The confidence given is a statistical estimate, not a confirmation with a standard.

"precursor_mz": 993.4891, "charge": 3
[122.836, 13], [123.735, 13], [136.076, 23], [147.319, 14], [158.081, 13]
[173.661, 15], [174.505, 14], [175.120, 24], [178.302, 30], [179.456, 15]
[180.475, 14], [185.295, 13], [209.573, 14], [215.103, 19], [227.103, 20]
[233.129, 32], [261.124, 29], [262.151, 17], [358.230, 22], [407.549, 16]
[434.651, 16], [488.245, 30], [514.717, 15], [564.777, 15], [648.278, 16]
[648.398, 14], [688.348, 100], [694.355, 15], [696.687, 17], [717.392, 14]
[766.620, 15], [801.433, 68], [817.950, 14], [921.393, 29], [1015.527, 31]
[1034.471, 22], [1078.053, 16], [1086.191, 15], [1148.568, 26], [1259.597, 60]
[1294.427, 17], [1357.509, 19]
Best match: (+229.16)-QNTDIVDEDPYAIQIISWC(+57.02)PESR [0.99]
Elemental formula: C127[13C]4H201N32[15N]O44S
Explained intensity: 57%
Backbone bonds with an ion: 11 of 22
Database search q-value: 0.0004
Protein match: Syntaxin-binding protein 5 (Stxbp5, Q8K400)
Protein positions: 493-515
Organism: Mus musculus
Observed mass: 2977.445 Da
Order not shown by the fragments: N2-D4, V6-D7, E8-D9, P10-I15, S17-W18, P20-E21
Identified fragments: 175.120 -> y1 | 262.151 -> y2 | 488.245 -> y4 | 648.278 -> y5 | 921.393 -> y7 | 1034.471 -> y8 | 358.230 -> b1 | 688.348 -> b4 | 801.433 -> b5 | 1015.527 -> b7 | 1259.597 -> b9 | 215.103 -> internal VD | 227.103 -> internal PE | 233.129 -> internal PY-CO | 261.124 -> internal PY | 136.076 -> imm Y

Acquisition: The sample analysed here came from Mus musculus. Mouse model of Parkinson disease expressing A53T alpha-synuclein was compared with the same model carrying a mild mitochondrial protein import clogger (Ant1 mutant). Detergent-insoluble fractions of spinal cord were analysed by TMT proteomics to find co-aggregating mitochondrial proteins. The sample: material: spinal cord, Triton X-100 insoluble fraction; extract: 0.5% Triton X-100 insoluble fraction. The peptides result from digestion with trypsin. The data come from Orbitrap Fusion Lumos.